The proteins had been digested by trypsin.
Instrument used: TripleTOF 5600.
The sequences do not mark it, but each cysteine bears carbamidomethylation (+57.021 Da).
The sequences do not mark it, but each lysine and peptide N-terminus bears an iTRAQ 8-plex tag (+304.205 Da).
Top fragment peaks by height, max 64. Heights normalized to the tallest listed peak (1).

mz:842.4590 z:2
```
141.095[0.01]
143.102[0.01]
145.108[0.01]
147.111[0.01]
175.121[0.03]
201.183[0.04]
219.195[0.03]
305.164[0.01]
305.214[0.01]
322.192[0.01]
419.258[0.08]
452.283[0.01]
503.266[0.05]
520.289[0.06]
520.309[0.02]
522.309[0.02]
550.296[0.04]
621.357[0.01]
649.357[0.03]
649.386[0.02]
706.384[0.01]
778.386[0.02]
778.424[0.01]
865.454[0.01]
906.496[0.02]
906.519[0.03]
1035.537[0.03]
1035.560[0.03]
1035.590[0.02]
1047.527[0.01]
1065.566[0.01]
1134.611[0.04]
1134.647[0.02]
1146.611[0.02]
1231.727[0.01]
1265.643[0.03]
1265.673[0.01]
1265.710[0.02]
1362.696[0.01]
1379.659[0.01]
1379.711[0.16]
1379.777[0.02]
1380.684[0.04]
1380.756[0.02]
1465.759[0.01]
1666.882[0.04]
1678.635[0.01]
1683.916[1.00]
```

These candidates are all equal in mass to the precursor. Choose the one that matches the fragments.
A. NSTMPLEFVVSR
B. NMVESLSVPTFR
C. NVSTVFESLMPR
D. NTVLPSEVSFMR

Option B.

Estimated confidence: confident
Interpreted peaks: 1683.916 precursor | 419.258 b1 | 520.289 y4 | 503.266 y4-NH3 | 550.296 b2 | 1134.611 y10 | 175.121 y1 | 649.357 b3 | 1035.537 y9 | 1265.643 y11 | 906.496 y8 | 522.309 a2 | 1146.611 b8-H2O | 1065.566 b7 | 1047.527 b7-H2O | 706.384 y6 | 305.214 intact tag | 305.164 y2-NH3 | 865.454 b5 | 322.192 y2